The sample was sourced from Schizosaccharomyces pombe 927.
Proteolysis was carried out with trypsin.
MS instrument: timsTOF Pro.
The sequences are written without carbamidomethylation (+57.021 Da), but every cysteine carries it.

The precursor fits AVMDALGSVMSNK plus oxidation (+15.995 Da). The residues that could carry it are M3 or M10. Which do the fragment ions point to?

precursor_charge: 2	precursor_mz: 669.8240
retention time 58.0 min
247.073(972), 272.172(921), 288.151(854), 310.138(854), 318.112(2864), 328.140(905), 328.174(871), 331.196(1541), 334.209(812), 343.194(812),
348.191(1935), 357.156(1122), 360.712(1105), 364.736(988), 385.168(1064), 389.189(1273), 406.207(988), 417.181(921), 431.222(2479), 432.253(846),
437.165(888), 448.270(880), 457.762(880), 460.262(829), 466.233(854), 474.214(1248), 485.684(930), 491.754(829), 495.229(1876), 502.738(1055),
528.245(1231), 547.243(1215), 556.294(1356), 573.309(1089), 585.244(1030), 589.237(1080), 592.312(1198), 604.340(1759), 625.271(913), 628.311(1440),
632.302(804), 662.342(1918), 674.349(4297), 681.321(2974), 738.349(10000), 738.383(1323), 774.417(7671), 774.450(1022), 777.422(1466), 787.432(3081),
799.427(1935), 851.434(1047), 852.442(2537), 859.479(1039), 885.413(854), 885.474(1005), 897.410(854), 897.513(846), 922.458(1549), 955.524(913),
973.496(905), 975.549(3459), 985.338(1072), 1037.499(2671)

It is M10, and not M3, that fits y6+ at 681.321, y7+ at 738.349 and y10+ at 1037.499. The modification sits at M10, so the peptide is AVMDALGSVM[Oxidation]SNK.

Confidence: high
Identified fragments: 318.112 is internal-MDA; 348.191 is y3+; 389.189 is a4+; 417.181 is b4+; 495.229 is y4+; 674.349 is y7-CH4SO+; 681.321 is y6+; 738.349 is y7+; 787.432 is y8-CH4SO+; 851.434 is y8+; 922.458 is y9+; 973.496 is y10-CH4SO+; 1037.499 is y10+